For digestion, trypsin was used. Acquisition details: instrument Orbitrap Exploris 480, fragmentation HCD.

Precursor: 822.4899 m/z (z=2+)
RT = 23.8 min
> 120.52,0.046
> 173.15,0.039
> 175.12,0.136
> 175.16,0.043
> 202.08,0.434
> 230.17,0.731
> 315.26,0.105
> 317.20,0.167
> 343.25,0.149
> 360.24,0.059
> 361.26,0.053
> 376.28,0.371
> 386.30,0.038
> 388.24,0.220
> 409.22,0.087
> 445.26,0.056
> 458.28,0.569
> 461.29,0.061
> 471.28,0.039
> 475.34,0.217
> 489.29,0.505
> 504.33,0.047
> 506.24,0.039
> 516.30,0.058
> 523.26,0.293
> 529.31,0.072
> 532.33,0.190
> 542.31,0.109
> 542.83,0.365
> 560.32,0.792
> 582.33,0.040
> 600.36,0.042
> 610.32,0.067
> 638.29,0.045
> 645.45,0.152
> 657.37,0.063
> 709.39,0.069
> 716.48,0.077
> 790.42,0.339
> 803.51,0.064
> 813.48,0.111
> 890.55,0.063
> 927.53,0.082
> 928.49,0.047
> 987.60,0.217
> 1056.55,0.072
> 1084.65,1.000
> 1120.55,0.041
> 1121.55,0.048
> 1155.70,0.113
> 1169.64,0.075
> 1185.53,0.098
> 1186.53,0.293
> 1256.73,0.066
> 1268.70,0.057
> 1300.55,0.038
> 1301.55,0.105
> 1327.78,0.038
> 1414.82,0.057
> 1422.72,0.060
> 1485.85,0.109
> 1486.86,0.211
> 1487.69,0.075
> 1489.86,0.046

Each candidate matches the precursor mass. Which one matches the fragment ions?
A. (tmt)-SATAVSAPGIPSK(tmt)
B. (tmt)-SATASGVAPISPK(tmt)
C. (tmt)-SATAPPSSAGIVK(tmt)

Best fit: C

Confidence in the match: confident
Ions assigned: [(1084.65, "y9"), (560.32, "b4"), (230.17, "cleaved tag"), (489.29, "b3"), (376.28, "y1"), (542.83, "y9 2+"), (388.24, "b2"), (475.34, "y2"), (987.60, "y8"), (532.33, "a4"), (317.20, "b1"), (645.45, "y4"), (813.48, "precursor-H2O 2+"), (542.31, "b4-H2O"), (716.48, "y5"), (1169.64, "b11"), (1056.55, "b10"), (1256.73, "y11"), (803.51, "y6"), (890.55, "y7"), (657.37, "b5"), (461.29, "a3"), (360.24, "a2"), (1268.70, "b12"), (928.49, "b8"), (471.28, "b3-H2O"), (1327.78, "y12")]